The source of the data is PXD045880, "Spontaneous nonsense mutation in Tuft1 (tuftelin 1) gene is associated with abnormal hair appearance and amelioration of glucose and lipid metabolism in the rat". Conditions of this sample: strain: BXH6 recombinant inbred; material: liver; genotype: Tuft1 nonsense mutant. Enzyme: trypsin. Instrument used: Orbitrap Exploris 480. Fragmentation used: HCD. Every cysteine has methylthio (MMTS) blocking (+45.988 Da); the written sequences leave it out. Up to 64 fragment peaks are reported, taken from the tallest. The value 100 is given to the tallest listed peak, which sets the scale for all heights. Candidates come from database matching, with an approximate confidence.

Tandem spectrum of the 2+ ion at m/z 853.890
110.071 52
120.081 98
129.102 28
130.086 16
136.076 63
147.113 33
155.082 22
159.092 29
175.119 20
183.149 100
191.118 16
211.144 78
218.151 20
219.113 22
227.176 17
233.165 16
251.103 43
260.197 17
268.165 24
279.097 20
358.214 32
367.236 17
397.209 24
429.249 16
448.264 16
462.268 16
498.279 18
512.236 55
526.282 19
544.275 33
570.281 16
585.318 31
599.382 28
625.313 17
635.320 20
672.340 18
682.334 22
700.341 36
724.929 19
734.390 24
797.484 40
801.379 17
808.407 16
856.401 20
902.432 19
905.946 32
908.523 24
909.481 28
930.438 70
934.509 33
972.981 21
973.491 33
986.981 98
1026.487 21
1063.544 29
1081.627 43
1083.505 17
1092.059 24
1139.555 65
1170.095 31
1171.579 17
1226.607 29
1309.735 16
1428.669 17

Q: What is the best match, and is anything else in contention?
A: DYSDYESLVEMISR (0.99)

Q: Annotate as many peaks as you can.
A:
175.119  y1
635.320  y5
734.390  y6
934.509  y8
1063.544  y9
1226.607  y10
1428.669  y12
279.097  b2
358.214  y3-NH3
251.103  a2
136.076  imm(Y)

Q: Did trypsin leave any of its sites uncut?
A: There are none.

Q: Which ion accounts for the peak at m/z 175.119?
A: m/z 175.119 is labelled y1, which refers to the last residue (R), charge 1+.